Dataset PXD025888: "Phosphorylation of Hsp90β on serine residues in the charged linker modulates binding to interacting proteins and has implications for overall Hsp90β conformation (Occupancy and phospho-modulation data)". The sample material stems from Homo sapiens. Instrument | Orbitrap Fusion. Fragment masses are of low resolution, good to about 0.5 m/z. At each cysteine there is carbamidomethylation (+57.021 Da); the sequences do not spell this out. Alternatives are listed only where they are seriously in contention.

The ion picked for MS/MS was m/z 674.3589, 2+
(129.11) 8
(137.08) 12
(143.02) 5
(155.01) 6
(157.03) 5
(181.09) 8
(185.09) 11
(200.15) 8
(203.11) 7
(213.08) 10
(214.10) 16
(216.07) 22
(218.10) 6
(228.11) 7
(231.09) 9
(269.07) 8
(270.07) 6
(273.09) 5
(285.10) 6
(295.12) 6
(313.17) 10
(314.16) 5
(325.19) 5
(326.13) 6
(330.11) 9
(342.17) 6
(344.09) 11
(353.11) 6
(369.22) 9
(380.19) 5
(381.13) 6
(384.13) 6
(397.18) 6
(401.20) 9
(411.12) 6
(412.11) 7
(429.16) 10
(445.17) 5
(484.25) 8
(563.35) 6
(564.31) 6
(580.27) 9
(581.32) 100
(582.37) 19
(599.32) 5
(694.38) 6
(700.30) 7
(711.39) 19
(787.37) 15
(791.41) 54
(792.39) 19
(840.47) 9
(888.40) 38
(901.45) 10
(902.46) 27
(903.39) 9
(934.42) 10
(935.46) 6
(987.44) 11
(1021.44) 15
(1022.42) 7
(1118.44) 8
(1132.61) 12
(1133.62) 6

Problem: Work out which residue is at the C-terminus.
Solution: Lysine (K).

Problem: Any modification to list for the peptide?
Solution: Yes, this peptide has a heavy SILAC label on K14.

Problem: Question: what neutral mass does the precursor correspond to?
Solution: Neutral mass = 2 × (m/z − 1.00728) = 1346.703 Da.

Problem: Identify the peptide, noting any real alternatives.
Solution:
1. SQGGVQPIPSQGGK[Label:13C(6)15N(2)], probability 99%

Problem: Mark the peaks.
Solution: 155.01 y1+ +K[Label:13C(6)15N(2)], 269.07 y3+ +GG, 397.18 y4+ +Q, 484.25 y5+ +S, 581.32 y6+ +P, 694.38 y7+ +I, 791.41 y8+ +P, 1132.61 y12+, 216.07 b2+ +SQ, 273.09 b3+ +G, 330.11 b4+ +G, 429.16 b5+ +V, 137.08 y1-H2O+, 380.19 y4-NH3+, 563.35 y6-H2O+, 901.45 y9-H2O+, 902.46 y9-NH3+, 313.17 b4-NH3+, 411.12 b5-H2O+, 412.11 b5-NH3+, 934.42 b10-NH3+, 1118.44 b12-H2O+, 401.20 a5+, 582.37 y6+ isotope, 792.39 y8+ isotope, 903.39 y9-NH3+ isotope, 935.46 b10-NH3+ isotope, 1133.62 y12+ isotope

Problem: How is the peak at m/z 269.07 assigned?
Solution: m/z 269.07, ion y3+, the last 3 residues (GGK), charge 1+.

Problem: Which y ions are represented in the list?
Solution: y1, y3, y4, y5, y6, y7, y8 and y12.